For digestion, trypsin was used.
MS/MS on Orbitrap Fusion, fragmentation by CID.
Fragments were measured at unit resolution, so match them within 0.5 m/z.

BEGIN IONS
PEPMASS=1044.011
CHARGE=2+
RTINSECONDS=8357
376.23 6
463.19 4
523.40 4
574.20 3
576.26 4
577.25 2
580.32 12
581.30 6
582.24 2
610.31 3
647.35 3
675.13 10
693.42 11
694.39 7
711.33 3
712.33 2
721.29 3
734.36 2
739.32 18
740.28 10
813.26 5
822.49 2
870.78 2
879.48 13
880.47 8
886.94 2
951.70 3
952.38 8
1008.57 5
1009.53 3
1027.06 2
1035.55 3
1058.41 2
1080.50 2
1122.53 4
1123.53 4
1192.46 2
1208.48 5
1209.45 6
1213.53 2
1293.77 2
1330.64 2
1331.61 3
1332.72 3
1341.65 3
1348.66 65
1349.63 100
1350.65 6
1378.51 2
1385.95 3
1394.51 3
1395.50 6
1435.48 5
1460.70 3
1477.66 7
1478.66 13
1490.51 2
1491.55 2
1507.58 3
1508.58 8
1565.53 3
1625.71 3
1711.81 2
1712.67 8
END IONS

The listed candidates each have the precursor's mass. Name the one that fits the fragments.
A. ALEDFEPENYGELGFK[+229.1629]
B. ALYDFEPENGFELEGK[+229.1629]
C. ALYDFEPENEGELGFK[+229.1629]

C. A count of matched b and y ions gives 14 for A, 13 for B and 21 for C.

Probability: 0.99
Ion assignments: {"y1+": 376.23, "y2+": 523.40, "y3+": 580.32, "y4+": 693.42, "y5+": 822.49, "y6+": 879.48, "y7+": 1008.57, "y8+": 1122.53, "y10+": 1348.66, "y10++": 675.13, "y11+": 1477.66, "b4+": 463.19, "b5+": 610.31, "b6+": 739.32, "b10+": 1208.48, "b12+": 1394.51, "b13+": 1507.58, "b15+": 1711.81, "y10-H2O+": 1330.64, "y10-NH3+": 1331.61, "y11-NH3+": 1460.70, "b6-H2O+": 721.29, "a6+": 711.33, "y3+ M+1": 581.30, "b6+ M+1": 740.28, "y6+ M+1": 880.47, "y7+ M+1": 1009.53, "y10-NH3+ M+1": 1332.72}